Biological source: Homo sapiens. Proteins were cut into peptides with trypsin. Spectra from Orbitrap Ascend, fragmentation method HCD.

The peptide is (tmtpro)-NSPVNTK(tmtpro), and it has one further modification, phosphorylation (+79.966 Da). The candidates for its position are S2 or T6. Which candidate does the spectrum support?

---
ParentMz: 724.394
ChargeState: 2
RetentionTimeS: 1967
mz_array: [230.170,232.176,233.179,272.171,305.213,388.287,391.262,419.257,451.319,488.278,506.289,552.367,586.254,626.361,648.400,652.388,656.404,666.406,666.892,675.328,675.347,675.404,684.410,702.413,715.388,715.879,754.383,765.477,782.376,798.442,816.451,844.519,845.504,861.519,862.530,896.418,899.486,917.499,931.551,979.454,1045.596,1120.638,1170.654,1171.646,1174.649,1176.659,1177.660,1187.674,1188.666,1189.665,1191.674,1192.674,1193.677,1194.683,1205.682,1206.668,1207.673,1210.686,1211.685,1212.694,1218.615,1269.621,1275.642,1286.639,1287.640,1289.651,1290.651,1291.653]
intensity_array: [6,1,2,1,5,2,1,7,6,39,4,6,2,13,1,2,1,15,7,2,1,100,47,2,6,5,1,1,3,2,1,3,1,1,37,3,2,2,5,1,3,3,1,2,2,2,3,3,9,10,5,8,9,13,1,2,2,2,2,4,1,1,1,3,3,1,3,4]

With the modification at S2, the peptide reads (tmtpro)-NS(ph)PVNTK(tmtpro). y2 at 552.367, y3 at 666.406 and y5 at 862.530 can be explained by S2 but not by T6.

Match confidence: almost certain
Matched peaks:
451.319  y1 +K(tmtpro)
552.367  y2 +T
666.406  y3 +N
765.477  y4 +V
862.530  y5 +P
419.257  b1 +(tmtpro)-N
586.254  b2 +S(ph)
782.376  b4 +PV
896.418  b5 +N
648.400  y3-H2O
844.519  y5-H2O
845.504  y5-NH3
931.551  y6-H3PO4
488.278  b2-H3PO4
798.442  b5-H3PO4
899.486  b6-H3PO4
979.454  b6-H2O
391.262  a1
754.383  a4
675.404  prec-H3PO4++
715.388  prec-H2O++
715.879  prec-NH3++
305.213  whole tag